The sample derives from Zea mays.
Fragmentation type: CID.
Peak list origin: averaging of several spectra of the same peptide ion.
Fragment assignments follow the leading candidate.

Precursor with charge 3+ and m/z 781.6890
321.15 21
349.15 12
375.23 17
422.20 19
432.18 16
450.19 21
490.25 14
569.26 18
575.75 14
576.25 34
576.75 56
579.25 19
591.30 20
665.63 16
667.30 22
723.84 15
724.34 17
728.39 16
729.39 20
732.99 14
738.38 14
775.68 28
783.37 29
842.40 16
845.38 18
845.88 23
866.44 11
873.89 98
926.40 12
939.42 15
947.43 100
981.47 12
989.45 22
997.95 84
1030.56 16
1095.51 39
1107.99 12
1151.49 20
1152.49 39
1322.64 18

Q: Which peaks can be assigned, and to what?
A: 375.23: y3+ +N(deam)LK, 490.25: y4+ +N(deam), 591.30: y5+ +T, 842.40: y7+ +NH, 989.45: y8+ +F, 667.30: y11++ +SEQ, 723.84: y12++ +I, 845.38: y14++ +QD, 873.89: y15++ +G, 947.43: y16++ +F, 997.95: y17++ +T, 1107.99: y19++ +GY, 349.15: b4+, 450.19: b5+ +T, 432.18: b5-H2O+, 579.25: b6-H2O+, 321.15: a4+, 422.20: a5+, 775.68: p-H2O+++, 724.34: y12++ isotope, 845.88: y14++ isotope

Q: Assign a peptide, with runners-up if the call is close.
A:
#1 GAGYTFGQDISEQFNHTN(deam)N(deam)LK (prob. 95%)

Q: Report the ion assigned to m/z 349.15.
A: m/z 349.15 corresponds to b4+, i.e. the first 4 residues (GAGY), charge 1+.

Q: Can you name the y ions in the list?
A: y3, y4, y5, y7, y8, y11, y12, y14, y15, y16, y17 and y19.

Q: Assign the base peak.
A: m/z 947.43 represents y16++, namely the last 16 residues (FGQDISEQFNHTNNLK), charge 2+.